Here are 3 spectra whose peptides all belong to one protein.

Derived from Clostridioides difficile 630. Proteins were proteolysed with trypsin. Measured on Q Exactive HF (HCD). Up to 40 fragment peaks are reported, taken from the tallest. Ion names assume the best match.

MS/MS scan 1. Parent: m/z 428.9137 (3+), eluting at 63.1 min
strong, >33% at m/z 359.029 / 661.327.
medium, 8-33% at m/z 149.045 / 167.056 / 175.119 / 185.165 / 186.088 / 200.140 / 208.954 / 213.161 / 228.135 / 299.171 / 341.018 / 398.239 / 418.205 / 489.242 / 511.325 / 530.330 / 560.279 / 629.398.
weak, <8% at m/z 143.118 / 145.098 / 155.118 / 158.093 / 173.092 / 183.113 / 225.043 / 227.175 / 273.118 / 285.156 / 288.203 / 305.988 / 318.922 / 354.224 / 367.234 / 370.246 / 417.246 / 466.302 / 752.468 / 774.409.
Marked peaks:
- 661.327: y7
- 489.242: y5
- 418.205: y4
- 175.119: y1
- 185.165: a2
- 560.279: y6
- 511.325: b5
- 398.239: b4
- 299.171: internal-ANL
- 213.161: b2
- 285.156: internal-VAN
- 158.093: y1-NH3
- 370.246: a4
- 273.118: y2-NH3
- 774.409: y8
Plausible peptides: {"LVANLITAAGADR": "99%"}

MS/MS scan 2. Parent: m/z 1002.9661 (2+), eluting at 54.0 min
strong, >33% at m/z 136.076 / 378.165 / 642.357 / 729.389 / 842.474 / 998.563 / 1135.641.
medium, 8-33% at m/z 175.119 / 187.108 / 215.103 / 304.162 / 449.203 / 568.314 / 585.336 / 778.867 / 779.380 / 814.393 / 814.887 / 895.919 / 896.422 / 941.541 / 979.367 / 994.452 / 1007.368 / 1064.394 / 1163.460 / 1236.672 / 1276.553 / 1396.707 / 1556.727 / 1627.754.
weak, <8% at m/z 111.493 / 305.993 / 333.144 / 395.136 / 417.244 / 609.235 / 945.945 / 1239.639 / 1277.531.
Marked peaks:
- 998.563: y10
- 842.474: y8
- 136.076: imm Y
- 729.389: y7
- 378.165: b3
- 642.357: y6
- 175.119: y1
- 896.422: y16++ M+1
- 1236.672: y12
- 941.541: y9
- 1163.460: b10
- 187.108: a2
- 814.887: y15++ M+1
- 449.203: b4
- 1396.707: y13
- 1556.727: y14
- 215.103: b2
- 304.162: y2
- 778.867: y14++
- 1064.394: b9
- 895.919: y16++
- 585.336: y5
- 814.393: y15++
- 568.314: y11++
- 1007.368: b8
- 1276.553: b11
- 994.452: parent-NH3++
- 1627.754: y15
- 395.136: internal-YAC(cam)
- 417.244: y3
- 609.235: b5
Plausible peptides: {"DVYAC(cam)C(cam)THGVLSGPAIER": "99%"}

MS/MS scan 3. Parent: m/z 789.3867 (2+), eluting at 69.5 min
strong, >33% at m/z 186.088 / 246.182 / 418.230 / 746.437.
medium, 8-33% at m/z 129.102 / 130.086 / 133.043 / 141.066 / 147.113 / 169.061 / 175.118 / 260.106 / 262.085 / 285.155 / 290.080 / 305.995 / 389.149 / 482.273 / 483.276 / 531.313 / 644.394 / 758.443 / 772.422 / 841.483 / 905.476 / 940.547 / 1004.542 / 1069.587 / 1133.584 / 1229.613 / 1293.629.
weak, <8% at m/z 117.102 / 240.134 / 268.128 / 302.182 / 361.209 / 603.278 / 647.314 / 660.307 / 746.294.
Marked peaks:
- 186.088: b2
- 418.230: y4
- 246.182: y2
- 285.155: b3
- 905.476: y8
- 531.313: y5
- 1004.542: y9
- 1133.584: y10
- 1229.613: y11-CH4SO
- 147.113: y1
- 841.483: y8-CH4SO
- 290.080: internal-C(cam)E
- 169.061: b2-NH3
- 758.443: y7
- 1293.629: y11
- 1069.587: y10-CH4SO
- 389.149: internal-VC(cam)E
- 940.547: y9-CH4SO
- 129.102: y1-H2O
- 260.106: internal-VC(cam)
- 130.086: y1-NH3
- 262.085: internal-M(ox)N
- 644.394: y6
- 133.043: imm C(cam)
- 361.209: y3
- 647.314: y11++
- 268.128: b3-NH3
Plausible peptides: {"ANVC(cam)EVM(ox)NLIGDVK": "99%"}

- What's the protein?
  Ribose-phosphate pyrophosphokinase (prs, Q181B3).

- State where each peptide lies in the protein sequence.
  LVANLITAAGADR (115-127), ANVCEVMNLIGDVK (203-216), DVYACCTHGVLSGPAIER (247-264).

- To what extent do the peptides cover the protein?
  Covered residues: 45/316 (14%).